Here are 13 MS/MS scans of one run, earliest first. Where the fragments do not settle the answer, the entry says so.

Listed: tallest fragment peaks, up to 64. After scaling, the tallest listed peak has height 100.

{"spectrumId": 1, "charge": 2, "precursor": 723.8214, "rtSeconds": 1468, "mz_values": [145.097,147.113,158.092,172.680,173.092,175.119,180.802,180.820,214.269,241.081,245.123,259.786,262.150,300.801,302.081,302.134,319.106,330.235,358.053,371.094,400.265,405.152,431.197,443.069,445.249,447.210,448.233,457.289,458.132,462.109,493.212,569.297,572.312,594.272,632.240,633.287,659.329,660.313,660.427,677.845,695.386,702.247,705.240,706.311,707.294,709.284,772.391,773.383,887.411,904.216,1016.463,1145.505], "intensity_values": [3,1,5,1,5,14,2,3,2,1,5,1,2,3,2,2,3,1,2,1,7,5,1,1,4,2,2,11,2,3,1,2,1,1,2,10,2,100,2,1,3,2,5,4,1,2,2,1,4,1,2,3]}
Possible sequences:
#1 TAEEEDEADPK[Carbamidomethyl]R (0.65)
#2 TAEEEDEAD[Carbamidomethyl]PKR (0.05)
Observed mass: 1445.628 Da
Peak annotations (best match):
175.119 y1
457.289 y3
173.092 b2
158.092 y1-NH3
887.411 y7
145.097 a2
1145.505 y9
302.134 b3
1016.463 y8
772.391 y6
572.312 y4

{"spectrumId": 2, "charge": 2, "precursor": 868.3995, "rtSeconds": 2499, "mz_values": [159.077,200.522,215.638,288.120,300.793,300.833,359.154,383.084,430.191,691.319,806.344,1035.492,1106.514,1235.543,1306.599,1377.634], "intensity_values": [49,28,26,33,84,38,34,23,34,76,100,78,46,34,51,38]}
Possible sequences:
#1 SAEAAAEATKN[Deamidated]MEAGAGR (0.90)
Organism: Rattus norvegicus; Observed mass: 1734.784 Da
Peak annotations:
806.344 y8
1035.492 y10
691.319 y7
1306.599 y13
159.077 b2
1106.514 y11
1377.634 y14
359.154 b4
430.191 b5
288.120 b3

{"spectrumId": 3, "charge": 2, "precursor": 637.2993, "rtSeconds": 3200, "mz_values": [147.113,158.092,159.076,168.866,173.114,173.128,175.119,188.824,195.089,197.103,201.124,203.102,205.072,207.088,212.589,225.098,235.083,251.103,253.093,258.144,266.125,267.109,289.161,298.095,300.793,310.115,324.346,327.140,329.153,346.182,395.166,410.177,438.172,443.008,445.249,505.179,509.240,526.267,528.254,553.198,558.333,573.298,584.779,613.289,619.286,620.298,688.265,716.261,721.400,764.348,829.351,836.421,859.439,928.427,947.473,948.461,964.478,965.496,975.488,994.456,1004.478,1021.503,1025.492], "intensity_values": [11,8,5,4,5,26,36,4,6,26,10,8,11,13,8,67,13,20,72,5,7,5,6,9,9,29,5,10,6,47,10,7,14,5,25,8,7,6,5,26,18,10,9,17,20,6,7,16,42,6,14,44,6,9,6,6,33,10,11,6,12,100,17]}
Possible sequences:
#1 [Formyl]-SHGQDYLVGNR (0.85)
Observed mass: 1272.584 Da
Peak annotations:
1021.503 y9
253.093 b2
225.098 a2
346.182 y3
836.421 y7
721.400 y6
175.119 y1
964.478 y8
310.115 b3
553.198 b5
445.249 y4
558.333 y5
716.261 b6
829.351 b7
438.172 b4
235.083 b2-H2O
1004.478 y9-NH3
928.427 b8
158.092 y1-NH3
688.265 a6
410.177 a4
947.473 y8-NH3
195.089 internal HG
289.161 y2
329.153 y3-NH3

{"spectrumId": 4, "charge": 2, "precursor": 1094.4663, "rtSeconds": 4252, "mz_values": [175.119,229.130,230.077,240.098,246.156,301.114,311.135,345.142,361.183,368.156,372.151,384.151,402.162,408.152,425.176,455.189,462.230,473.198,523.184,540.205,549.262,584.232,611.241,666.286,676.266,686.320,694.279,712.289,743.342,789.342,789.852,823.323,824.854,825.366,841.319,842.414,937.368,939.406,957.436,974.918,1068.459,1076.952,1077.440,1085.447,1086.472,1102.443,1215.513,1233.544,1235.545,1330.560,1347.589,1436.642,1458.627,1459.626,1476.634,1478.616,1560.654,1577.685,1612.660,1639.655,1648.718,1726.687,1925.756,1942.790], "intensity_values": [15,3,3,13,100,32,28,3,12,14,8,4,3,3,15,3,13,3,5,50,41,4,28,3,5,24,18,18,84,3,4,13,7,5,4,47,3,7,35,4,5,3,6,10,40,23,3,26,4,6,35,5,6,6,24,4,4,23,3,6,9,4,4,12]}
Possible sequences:
#1 [Glu->pyro-Glu]-EQAGGDATENFEDVGHSTDAR (0.75)
Observed mass: 2186.918 Da
Peak annotations:
246.156 y2
743.342 y7
540.205 b6
842.414 y8
549.262 y5
1086.472 y10
1347.589 y12
957.436 y9
301.114 internal AGGD
311.135 b3
611.241 b7
1233.544 y11
686.320 y6
1476.634 y13
1102.443 b11
1577.685 y14
694.279 b8-H2O
712.289 b8
175.119 y1
425.176 b5
368.156 b4
240.098 b2
462.230 y4
823.323 b9-H2O
361.183 y3
1085.447 parent-H2O++
1648.718 y15
939.406 y18++
824.854 y15++
1639.655 b16
1330.560 y12-NH3
1459.626 y13-H2O M+1
1458.627 y13-H2O
1068.459 y10-H2O
974.918 y19++
1560.654 y14-NH3
1925.756 b19-NH3
1726.687 b17
345.142 internal TEN
229.130 y2-NH3
408.152 b5-NH3
937.368 b10-H2O
789.342 y14++
230.077 internal GGD

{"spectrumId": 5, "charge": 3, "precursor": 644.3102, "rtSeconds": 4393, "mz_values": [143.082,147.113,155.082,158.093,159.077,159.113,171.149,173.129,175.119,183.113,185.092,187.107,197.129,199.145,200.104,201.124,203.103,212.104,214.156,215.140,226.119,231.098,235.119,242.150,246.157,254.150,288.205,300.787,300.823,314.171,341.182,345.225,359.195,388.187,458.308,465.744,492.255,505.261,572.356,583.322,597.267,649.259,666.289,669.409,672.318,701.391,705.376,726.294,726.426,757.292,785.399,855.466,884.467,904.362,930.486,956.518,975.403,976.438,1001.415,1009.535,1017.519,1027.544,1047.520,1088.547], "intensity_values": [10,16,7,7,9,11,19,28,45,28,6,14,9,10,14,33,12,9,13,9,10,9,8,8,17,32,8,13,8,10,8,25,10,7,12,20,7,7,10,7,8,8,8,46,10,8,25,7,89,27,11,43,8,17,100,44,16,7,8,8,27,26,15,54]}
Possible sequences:
#1 AAD[Dehydrated]KDNC[Carbamidomethyl]FATEGPNLVAR (0.45)
#2 AADKD[Dehydrated]NC[Carbamidomethyl]FATEGPNLVAR (0.45)
Organism: Rattus norvegicus; Observed mass: 1929.909 Da
Peak annotations (best match):
726.426 y7
669.409 y6
175.119 y1
956.518 y9
855.466 y8
757.292 b7
1027.544 y10
345.225 y3
246.157 y2
904.362 b8
975.403 b9
458.308 y4
572.356 y5
143.082 b2
212.104 a3
597.267 b6
1009.535 y10-H2O
158.093 y1-NH3

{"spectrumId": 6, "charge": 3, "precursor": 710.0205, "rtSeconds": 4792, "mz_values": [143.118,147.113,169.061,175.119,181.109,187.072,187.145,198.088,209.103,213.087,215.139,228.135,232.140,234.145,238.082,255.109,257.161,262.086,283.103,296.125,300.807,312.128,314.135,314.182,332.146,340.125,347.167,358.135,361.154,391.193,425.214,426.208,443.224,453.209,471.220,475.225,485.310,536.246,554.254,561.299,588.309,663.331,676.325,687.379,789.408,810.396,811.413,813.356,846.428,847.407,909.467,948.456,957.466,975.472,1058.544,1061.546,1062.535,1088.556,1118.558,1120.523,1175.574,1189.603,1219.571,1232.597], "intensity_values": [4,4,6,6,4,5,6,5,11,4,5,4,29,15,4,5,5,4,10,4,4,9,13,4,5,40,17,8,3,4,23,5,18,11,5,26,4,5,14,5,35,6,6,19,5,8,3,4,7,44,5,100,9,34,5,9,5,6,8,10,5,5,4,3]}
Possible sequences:
#1 AHGHFLFVVGEDDKNLN[Deamidated]SK (0.50)
#2 AHGHFLFVVGEDDKN[Deamidated]LNSK (0.20)
Observed mass: 2127.040 Da
Peak annotations (best match):
687.379 y6-NH3
234.145 y2
209.103 b2
1120.523 y10
810.396 b7
663.331 b6
909.467 b8
332.146 y3-NH3
1219.571 y11
147.113 y1
181.109 a2

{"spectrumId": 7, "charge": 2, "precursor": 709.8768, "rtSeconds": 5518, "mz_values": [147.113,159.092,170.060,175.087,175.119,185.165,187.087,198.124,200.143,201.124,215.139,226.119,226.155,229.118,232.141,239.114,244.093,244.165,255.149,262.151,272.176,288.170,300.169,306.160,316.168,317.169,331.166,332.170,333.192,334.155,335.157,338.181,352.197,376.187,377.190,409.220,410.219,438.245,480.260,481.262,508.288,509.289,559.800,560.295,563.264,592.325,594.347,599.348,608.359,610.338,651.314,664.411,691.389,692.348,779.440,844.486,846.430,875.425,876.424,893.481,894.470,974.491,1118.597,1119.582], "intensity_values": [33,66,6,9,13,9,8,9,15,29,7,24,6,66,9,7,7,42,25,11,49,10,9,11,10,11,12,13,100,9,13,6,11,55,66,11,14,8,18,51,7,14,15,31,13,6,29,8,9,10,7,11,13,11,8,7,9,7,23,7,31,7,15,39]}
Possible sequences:
#1 WLPQN[Deamidated]DLLGHPK (0.40)
#2 WLPQN[Deamidated]DILGHPK (0.40)
#3 WIPQN[Deamidated]DLLGHPK (0.10)
Observed mass: 1417.739 Da
Peak annotations (best match):
159.092 W immonium
272.176 a2
244.165 y2
1119.582 y10
147.113 y1
894.470 y8
560.295 y10++
664.411 y6
300.169 b2
438.245 y4
779.440 y7
226.155 y2-H2O

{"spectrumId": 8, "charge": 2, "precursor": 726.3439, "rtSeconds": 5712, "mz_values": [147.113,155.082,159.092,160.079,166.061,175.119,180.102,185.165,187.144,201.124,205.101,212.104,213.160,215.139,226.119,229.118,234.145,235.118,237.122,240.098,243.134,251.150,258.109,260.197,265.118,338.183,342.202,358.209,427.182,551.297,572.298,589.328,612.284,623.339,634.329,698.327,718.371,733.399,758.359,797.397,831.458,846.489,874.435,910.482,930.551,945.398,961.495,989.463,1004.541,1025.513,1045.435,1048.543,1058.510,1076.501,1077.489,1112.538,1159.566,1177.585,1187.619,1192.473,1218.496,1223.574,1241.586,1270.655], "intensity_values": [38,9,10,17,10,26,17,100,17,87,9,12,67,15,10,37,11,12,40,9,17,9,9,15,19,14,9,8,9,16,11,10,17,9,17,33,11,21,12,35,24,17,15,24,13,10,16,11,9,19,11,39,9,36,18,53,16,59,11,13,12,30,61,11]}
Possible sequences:
#1 DLFSDGH[Carbamidomethyl]SEFLK (0.70)
Observed mass: 1450.673 Da
Peak annotations:
201.124 a2
147.113 y1
229.118 b2
1076.501 y9
1223.574 y10
612.284 y10++
260.197 y2
874.435 y7
1192.473 b10
1045.435 b9
989.463 y8
623.339 y5
1058.510 y9-H2O

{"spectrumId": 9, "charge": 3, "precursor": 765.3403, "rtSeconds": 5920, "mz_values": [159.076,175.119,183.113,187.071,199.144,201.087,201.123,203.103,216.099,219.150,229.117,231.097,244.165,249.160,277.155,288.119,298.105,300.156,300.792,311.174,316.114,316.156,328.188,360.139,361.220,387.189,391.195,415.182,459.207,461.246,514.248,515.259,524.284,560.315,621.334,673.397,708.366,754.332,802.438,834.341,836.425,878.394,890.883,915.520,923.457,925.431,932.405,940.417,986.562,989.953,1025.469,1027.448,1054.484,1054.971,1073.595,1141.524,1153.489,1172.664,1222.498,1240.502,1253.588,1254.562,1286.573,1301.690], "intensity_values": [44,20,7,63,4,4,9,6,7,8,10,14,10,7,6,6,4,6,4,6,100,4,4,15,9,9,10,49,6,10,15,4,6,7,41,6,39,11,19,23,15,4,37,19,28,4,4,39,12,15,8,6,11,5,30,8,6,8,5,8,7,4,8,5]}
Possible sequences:
#1 DAEVVLC[Carbamidomethyl]GGTESMSQSPYSVR with a sodium ion in place of a proton (+21.982 Da) (unlocalised) (0.90)
Organism: Rattus norvegicus; Observed mass: 2292.999 Da
Peak annotations:
316.114 b3
187.071 b2
415.182 b4
159.076 a2
621.334 y5
940.417 y17++
708.366 y6
890.883 y16++
923.457 y8
834.341 y15++
175.119 y1
836.425 y7
514.248 b5
989.953 y18++
754.332 y14++
229.117 internal EV
201.123 internal EV-CO
387.189 a4
361.220 y3
1141.524 y10
1240.502 b12
216.099 internal SQ
311.174 y5++
524.284 y4
1153.489 b11
300.156 internal AEV
288.119 a3
1222.498 b12-H2O
328.188 internal EVV
298.105 b3-H2O
199.144 internal VV
201.087 internal AE

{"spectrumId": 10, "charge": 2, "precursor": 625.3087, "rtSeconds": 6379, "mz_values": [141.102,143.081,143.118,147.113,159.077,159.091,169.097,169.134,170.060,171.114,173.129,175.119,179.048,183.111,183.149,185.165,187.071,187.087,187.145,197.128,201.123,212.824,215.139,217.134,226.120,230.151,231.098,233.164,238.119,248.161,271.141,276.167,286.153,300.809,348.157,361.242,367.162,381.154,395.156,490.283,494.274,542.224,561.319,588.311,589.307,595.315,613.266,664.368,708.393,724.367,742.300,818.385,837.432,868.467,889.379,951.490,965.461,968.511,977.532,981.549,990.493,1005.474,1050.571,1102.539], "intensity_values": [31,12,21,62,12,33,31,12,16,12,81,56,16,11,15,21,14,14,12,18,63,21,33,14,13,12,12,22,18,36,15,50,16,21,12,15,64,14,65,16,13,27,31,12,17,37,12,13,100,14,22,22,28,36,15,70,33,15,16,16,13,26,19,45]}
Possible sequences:
#1 FPN[Ammonia-loss]AEFAEITK (0.75)
Observed mass: 1248.603 Da
Peak annotations:
708.393 y6
395.156 internal PN[Ammonia-loss]AE
147.113 y1
1102.539 y10
248.161 y2
561.319 y5
837.432 y7
542.224 b5
1005.474 y9
490.283 y4
361.242 y3
889.379 b8
217.134 a2
348.157 internal AEF
230.151 y2-H2O

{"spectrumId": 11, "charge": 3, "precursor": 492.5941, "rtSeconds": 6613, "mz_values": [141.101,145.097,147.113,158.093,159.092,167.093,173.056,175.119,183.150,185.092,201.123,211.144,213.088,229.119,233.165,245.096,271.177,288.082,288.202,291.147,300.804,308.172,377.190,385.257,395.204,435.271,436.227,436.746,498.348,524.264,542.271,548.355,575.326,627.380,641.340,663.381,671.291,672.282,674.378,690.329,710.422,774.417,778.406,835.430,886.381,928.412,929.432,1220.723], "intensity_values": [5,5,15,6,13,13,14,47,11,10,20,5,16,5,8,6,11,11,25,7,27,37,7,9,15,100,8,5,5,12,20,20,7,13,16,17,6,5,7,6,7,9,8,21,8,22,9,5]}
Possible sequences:
#1 [Carbamidomethyl]-LHSFVGDDIFLR (0.45)
#2 LH[Carbamidomethyl]SFVGDDIFLR (0.25)
Observed mass: 1474.760 Da
Peak annotations (best match):
435.271 y3
175.119 y1
308.172 b2
288.202 y2
928.412 b8
835.430 y7
542.271 b4
201.123 internal DI-CO
548.355 y4
663.381 y5
641.340 b5
395.204 b3
173.056 internal GD
524.264 b4-H2O
271.177 y2-NH3
288.082 internal GDD
778.406 y6
377.190 b3-H2O
158.093 y1-NH3
229.119 internal DI

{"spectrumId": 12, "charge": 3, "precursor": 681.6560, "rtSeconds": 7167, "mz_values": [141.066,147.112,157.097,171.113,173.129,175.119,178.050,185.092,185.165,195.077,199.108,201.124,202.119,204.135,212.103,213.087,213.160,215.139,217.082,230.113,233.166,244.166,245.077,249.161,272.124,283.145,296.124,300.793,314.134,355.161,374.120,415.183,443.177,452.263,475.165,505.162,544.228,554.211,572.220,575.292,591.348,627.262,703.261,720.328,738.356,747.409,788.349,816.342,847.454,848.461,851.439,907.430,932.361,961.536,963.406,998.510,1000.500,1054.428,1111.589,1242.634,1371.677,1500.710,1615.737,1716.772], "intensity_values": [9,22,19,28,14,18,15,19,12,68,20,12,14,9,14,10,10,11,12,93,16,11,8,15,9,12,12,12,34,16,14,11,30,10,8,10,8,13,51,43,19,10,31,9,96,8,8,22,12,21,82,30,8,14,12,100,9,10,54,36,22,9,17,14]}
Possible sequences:
#1 TQPTDEEMLFIYSH[Carbamidomethyl]FK (0.70)
Observed mass: 2041.946 Da
Peak annotations:
998.510 y7
738.356 y5
230.113 b2
851.439 y6
1111.589 y8
572.220 internal PTDEE
575.292 y4
1242.634 y9
314.134 internal PTD
703.261 internal PTDEEM
907.430 y14++
443.177 internal PTDE
171.113 internal PT-CO
1371.677 y10
147.112 y1
199.108 internal PT
1615.737 y12
374.120 internal DEE
212.103 b2-H2O
1716.772 y13
202.119 a2
296.124 internal PTD-H2O
217.082 internal TD
213.087 b2-NH3
505.162 internal DEEM
1500.710 y11
475.165 internal TDEE
245.077 internal DE
932.361 b8

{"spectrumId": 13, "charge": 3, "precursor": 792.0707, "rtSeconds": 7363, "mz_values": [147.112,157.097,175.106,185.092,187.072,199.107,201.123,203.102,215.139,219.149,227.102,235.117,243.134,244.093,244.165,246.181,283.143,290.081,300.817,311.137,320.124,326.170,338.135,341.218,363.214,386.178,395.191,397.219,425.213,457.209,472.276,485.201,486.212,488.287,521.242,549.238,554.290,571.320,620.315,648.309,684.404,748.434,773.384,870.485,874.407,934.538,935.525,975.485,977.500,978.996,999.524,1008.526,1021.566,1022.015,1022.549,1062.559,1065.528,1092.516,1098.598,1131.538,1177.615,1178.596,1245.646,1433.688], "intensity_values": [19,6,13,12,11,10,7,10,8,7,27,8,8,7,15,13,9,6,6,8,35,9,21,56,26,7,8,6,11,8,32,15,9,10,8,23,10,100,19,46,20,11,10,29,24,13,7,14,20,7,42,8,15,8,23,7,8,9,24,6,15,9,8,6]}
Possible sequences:
#1 TTQSGFEGFIKDQFTTLPEVK via the M+1 peak (0.90)
Organism: Rattus norvegicus; Observed mass: 2373.190 Da (M+1 peak)
Peak annotations:
472.276 y4
147.112 y1
1177.615 y10
175.106 a2
246.181 y2
185.092 b2-H2O
203.102 b2
1178.596 b11-H2O
1022.015 y18++
457.209 b5-H2O

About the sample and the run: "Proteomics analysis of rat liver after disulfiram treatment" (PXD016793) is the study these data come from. This sample is of Rattus norvegicus origin. Recorded for this sample: strain: Sprague-Dawley; material: liver; treatment: none (standard diet alone); dose: 0 mg/kg body weight; medium: standard diet; time: 12 weeks. Cleavage enzyme: trypsin. Note that the data were acquired on Q Exactive with HCD fragmentation.